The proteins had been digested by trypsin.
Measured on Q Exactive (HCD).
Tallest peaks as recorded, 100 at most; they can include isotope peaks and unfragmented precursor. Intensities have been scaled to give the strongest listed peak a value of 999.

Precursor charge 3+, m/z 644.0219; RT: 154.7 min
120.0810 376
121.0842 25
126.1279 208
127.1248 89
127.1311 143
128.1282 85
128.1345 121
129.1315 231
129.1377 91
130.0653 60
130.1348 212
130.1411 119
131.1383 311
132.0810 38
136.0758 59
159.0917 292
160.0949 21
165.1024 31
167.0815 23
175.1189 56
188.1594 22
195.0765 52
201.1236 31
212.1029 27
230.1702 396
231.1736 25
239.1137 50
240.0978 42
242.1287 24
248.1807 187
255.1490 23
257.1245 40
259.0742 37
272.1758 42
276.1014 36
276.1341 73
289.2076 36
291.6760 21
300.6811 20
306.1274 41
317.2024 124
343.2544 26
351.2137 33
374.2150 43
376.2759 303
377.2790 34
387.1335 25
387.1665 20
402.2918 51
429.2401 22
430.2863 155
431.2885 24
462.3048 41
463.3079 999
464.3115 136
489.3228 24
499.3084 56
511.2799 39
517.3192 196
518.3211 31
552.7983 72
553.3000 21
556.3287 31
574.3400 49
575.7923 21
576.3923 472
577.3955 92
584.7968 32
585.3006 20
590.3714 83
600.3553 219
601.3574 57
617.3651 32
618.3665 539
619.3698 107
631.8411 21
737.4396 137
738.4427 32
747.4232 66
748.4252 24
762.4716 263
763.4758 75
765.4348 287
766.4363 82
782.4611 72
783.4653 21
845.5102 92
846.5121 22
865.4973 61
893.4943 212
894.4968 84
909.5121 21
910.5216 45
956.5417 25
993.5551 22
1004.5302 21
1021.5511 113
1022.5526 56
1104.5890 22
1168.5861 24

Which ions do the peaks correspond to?
376.2759 y1 | 463.3079 y2 | 576.3923 y3 | 762.4716 y4 | 909.5121 y5 | 317.2024 b1 | 430.2863 b2 | 517.3192 b3 | 618.3665 b4 | 765.4348 b5 | 893.4943 b6 | 1021.5511 b7 | 1168.5861 b8 | 845.5102 y5-CH4SO | 499.3084 b3-H2O | 600.3553 b4-H2O | 747.4232 b5-H2O | 1004.5302 b7-NH3 | 1104.5890 b8-CH4SO | 289.2076 a1 | 402.2918 a2 | 489.3228 a3 | 590.3714 a4 | 737.4396 a5 | 865.4973 a6 | 993.5551 a7 | 201.1236 internal LS | 257.1245 internal QQ | 276.1014 internal QM[+15.9949] | 276.1341 internal FQ | 120.0810 imm. F | 159.0917 imm. W | 230.1702 tag ion | 126.1279 reporter | 127.1248 reporter | 127.1311 reporter | 128.1282 reporter | 128.1345 reporter | 129.1315 reporter | 129.1377 reporter | 130.1348 reporter | 130.1411 reporter | 131.1383 reporter | 121.0842 imm. F 13C | 160.0949 imm. W 13C | 231.1736 tag ion 13C | 377.2790 y1 13C | 431.2885 b2 13C | 464.3115 y2 13C | 518.3211 b3 13C | 577.3955 y3 13C | 601.3574 b4-H2O 13C | 619.3698 b4 13C | 738.4427 a5 13C | 748.4252 b5-H2O 13C | 763.4758 y4 13C | 766.4363 b5 13C | 846.5121 y5-CH4SO 13C | 894.4968 b6 13C | 1022.5526 b7 13C

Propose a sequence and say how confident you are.
1) [+229.1629]-SLSTFQQM[+15.9949]WISK[+229.1629] 0.99

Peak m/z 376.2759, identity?
The peak at m/z 376.2759 is the ion y1, which here means the last residue (K), charge 1+.